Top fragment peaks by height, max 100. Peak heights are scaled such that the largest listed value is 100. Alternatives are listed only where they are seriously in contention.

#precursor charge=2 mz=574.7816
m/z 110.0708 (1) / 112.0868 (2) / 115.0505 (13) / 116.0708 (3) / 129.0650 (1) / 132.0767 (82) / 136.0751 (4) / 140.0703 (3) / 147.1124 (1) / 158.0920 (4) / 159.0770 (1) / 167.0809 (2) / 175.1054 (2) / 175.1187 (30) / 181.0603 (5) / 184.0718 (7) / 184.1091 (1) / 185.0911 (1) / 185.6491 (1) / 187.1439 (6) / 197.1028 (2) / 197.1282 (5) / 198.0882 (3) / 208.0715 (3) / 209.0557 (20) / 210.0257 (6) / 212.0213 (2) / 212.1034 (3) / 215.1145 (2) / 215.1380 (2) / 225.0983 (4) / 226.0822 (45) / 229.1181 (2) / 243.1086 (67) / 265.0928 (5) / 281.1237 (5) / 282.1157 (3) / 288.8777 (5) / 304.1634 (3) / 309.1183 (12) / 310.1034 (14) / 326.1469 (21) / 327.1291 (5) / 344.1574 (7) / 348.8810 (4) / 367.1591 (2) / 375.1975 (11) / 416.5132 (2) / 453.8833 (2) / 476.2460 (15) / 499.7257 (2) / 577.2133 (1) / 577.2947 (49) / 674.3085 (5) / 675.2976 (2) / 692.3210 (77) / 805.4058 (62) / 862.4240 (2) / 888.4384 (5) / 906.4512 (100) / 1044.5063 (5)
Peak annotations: 112.09 = imm(R-NH3); 158.09 = y1-NH3; 175.12 = y1; 187.14 = internal TI-CO; 197.13 = internal TI-H2O; 215.11 = a2; 215.14 = internal TI; 225.10 = b2-H2O; 226.08 = b2-NH3; 229.12 = internal ID; 243.11 = b2; 304.16 = y2; 326.15 = b3-H2O; 327.13 = b3-NH3; 344.16 = b3; 375.20 = y3; 476.25 = y4; 577.29 = y5; 674.31 = y6-H2O; 675.30 = y6-NH3; 692.32 = y6; 805.41 = y7; 888.44 = y8-H2O; 906.45 = y8
Candidates, best first:
* NQTIDTTAER (prob. 99%)
PTMs: none
Chemical formula: C45H77N15O20
Theoretical neutral mass: 1147.5469 Da
Intensity explained: 69%
Species: Synechococcus elongatus
Neutral mass: 1147.549 Da
Order taken from the database: N1-Q2

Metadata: Species: Synechococcus elongatus PCC 7942 = FACHB-805. Sample details: strain: PCC 7942; material: cells; genotype: sucrose export strain (CscB-SPS); extract: streptavidin-enriched biotinylated proteins; comparison: ManS-APEX2 bait versus parent strain without fusion. Enzyme: trypsin. Run on Q Exactive. Multiply charged fragments may be listed at their singly charged m/z, since the data were charge-deconvoluted.